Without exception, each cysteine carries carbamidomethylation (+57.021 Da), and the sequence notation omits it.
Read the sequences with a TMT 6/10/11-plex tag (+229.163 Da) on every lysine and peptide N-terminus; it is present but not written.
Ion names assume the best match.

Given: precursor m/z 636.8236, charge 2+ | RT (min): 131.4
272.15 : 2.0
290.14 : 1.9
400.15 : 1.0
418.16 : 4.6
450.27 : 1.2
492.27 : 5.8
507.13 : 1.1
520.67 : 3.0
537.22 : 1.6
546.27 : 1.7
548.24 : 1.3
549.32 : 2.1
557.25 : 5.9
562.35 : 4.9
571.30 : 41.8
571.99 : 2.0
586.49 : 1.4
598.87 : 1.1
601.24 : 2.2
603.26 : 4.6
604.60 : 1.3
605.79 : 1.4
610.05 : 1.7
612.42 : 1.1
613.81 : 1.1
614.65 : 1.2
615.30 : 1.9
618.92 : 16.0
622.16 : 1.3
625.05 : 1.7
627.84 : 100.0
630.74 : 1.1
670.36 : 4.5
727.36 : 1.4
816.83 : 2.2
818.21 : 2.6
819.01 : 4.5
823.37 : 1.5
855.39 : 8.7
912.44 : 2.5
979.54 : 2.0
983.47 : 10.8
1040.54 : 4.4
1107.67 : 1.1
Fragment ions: 627.84 is prec-H2O 2+ | 983.47 is b(8) | 855.39 is b(6) | 418.16 is y(5) | 603.26 is y(7) | 670.36 is b(4) | 1040.54 is b(9) | 912.44 is b(7) | 272.15 is y(3)-H2O | 290.14 is y(3) | 727.36 is b(5)
Best match: GYGYGQGAGTL [99%]
PTMs: only the fixed ones; Elemental formula: C54[13C]4H86N13[15N]O18; Mass error: -1.8 ppm; Explained intensity: 54%; Backbone bonds with an ion: 6 of 10; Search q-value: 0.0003; Neutral mass: 1271.633 Da; Termini: one end was not made by the enzyme

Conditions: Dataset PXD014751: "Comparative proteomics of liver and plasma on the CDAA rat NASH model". Species of origin: Rattus norvegicus. Conditions of this sample: strain: Han Wistar (RjHan:WI); time: 12 weeks on diet; diet: CDAA and CSAA animals mixed in one TMT plex. Proteins were proteolysed with trypsin. Tandem mass spectra were obtained on Orbitrap Fusion Lumos by means of CID fragmentation. Fragments were measured at unit resolution, so match them within 0.5 m/z.